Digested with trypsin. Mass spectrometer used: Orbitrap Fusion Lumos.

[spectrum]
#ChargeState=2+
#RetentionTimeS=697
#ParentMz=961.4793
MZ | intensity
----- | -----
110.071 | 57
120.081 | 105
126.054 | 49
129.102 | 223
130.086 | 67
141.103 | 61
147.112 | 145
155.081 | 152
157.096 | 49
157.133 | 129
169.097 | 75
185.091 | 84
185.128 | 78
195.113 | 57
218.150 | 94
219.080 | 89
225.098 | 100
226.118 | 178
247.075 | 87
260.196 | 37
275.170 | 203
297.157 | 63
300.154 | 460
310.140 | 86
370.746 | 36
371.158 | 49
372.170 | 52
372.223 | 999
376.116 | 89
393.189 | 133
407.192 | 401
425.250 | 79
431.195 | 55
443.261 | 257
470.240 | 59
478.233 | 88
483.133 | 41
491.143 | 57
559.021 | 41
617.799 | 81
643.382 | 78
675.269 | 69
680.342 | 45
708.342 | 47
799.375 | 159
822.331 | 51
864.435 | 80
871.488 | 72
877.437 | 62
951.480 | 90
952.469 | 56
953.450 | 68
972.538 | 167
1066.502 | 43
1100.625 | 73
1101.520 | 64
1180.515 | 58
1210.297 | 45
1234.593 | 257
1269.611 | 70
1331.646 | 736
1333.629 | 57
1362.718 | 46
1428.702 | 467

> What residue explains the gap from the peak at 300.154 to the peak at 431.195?
Measured gap 131.041 versus residue mass 131.040: a match to methionine (M).

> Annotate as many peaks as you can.
y1: 147.11
y2: 218.15
y3: 275.17
y4: 372.22
y5: 443.26
y7: 643.38
y9: 871.49
y10: 972.54
y11: 1100.63
y13: 1362.72
b2: 185.13
b3: 300.15
b4: 431.20
b6: 675.27
b7: 822.33
b10: 1180.52
y1-H2O: 129.10
y1-NH3: 130.09
a2: 157.13
p-H2O 2+: 952.47
int APG: 226.12
int APGA: 297.16
int DME: 376.12
int DMED: 491.14
imm F: 120.08

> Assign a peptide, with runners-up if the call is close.
ALDMEDFKTEVSIAPGAK
Confidence: 0.99
Competing matches: none found

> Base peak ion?
For m/z 372.223, the assignment is y4: the last 4 residues (PGAK), charge 1+.

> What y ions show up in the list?
y1, y2, y3, y4, y5, y7, y9, y10, y11 and y13.